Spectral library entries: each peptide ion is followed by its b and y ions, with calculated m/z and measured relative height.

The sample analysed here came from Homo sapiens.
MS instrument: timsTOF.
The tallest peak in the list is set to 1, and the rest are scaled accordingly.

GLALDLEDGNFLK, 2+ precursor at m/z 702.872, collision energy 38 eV
| 822.399 | 1.00 | (y7+),
| 578.330 | 0.83 | (y5+),
| 1050.510 | 0.79 | (y9+),
| 935.483 | 0.46 | (y8+),
| 693.357 | 0.44 | (y6+),
| 407.265 | 0.40 | (y3+),
| 470.261 | 0.31 | (b5+),
| 1163.594 | 0.23 | (y10+),
| 355.234 | 0.23 | (b4+),
| 521.308 | 0.21 | (y4+),
| 583.345 | 0.20 | (b6+),
| 242.150 | 0.19 | (b3+),
| 827.415 | 0.17 | (b8+),
| 1234.631 | 0.13 | (y11+),
| 1145.547 | 0.06 | (b11+),
| 260.197 | 0.03 | (y2+)

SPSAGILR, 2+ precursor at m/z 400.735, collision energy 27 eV
| 458.309 | 1.00 | (y4+),
| 400.183 | 0.96 | (b5+),
| 616.378 | 0.82 | (y6+),
| 288.203 | 0.79 | (y2+),
| 713.430 | 0.62 | (y7+),
| 529.346 | 0.20 | (y5+)

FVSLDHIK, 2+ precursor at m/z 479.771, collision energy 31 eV
| 712.399 | 1.00 | (y6+),
| 811.467 | 0.54 | (y7+),
| 512.283 | 0.43 | (y4+),
| 397.256 | 0.40 | (y3+),
| 247.144 | 0.27 | (b2+),
| 625.367 | 0.21 | (y5+)

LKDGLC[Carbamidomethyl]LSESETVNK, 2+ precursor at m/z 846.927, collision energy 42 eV
| 1166.536 | 1.00 | (y10+),
| 590.314 | 0.84 | (y5+),
| 357.213 | 0.78 | (b3+),
| 677.346 | 0.75 | (y6+),
| 414.235 | 0.59 | (b4+),
| 1006.505 | 0.58 | (y9+),
| 461.272 | 0.55 | (y4+),
| 800.433 | 0.54 | (b7+),
| 887.466 | 0.53 | (b8+),
| 687.349 | 0.49 | (b6+),
| 893.421 | 0.34 | (y8+)

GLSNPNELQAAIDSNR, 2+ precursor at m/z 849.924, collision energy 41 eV
| 874.438 | 1.00 | (y8+),
| 675.342 | 0.80 | (y6+),
| 987.522 | 0.66 | (y9+),
| 491.221 | 0.65 | (y4+),
| 604.305 | 0.57 | (y5+),
| 746.379 | 0.47 | (y7+),
| 372.188 | 0.37 | (b4+),
| 953.469 | 0.35 | (b9+),
| 1208.627 | 0.35 | (b12+),
| 1024.506 | 0.34 | (b10+),
| 712.326 | 0.22 | (b7+),
| 1441.703 | 0.21 | (y13+),
| 583.283 | 0.18 | (b6+),
| 1323.654 | 0.17 | (b13+),
| 1230.607 | 0.16 | (y11+),
| 1116.564 | 0.06 | (y10+)

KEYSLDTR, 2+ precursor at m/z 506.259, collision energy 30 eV
| 754.373 | 1.00 | (y6+),
| 276.167 | 0.73 | (y2+),
| 258.145 | 0.71 | (b2+),
| 591.310 | 0.36 | (y5+),
| 736.351 | 0.27 | (b6+),
| 883.416 | 0.24 | (y7+),
| 508.240 | 0.20 | (b4+),
| 504.278 | 0.19 | (y4+)

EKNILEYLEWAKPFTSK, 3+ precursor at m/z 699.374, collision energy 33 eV
| 806.424 | 1.00 | (y13++),
| 778.446 | 0.60 | (y7+),
| 389.727 | 0.59 | (y7++),
| 502.277 | 0.58 | (b8++),
| 919.988 | 0.48 | (y15++),
| 485.272 | 0.48 | (b4+),
| 1132.589 | 0.48 | (b9+),
| 1206.652 | 0.48 | (y10+),
| 964.525 | 0.41 | (y8+),
| 727.398 | 0.30 | (b6+)

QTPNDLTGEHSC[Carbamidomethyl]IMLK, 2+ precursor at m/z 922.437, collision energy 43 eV
| 669.320 | 1.00 | (b6+),
| 770.368 | 0.71 | (b7+),
| 888.443 | 0.70 | (y7+),
| 664.352 | 0.64 | (y5+),
| 1017.486 | 0.58 | (y8+),
| 751.384 | 0.51 | (y6+),
| 1175.555 | 0.43 | (y10+),
| 1074.507 | 0.40 | (y9+),
| 1180.523 | 0.38 | (b11+)

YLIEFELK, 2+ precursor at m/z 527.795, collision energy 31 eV
| 536.308 | 1.00 | (y4+),
| 277.155 | 0.91 | (b2+),
| 390.239 | 0.89 | (b3+),
| 891.519 | 0.61 | (y7+),
| 666.350 | 0.59 | (b5+),
| 778.435 | 0.46 | (y6+),
| 260.197 | 0.43 | (y2+),
| 389.239 | 0.38 | (y3+),
| 665.350 | 0.37 | (y5+)

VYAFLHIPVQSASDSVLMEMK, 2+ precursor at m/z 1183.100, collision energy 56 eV
| 844.472 | 1.00 | (b7+),
| 263.139 | 0.94 | (b2+),
| 750.389 | 0.94 | (y6+),
| 334.176 | 0.90 | (b3+),
| 731.388 | 0.90 | (b6+),
| 538.236 | 0.78 | (y4+),
| 594.329 | 0.65 | (b5+),
| 837.421 | 0.44 | (y7+),
| 1040.593 | 0.32 | (b9+)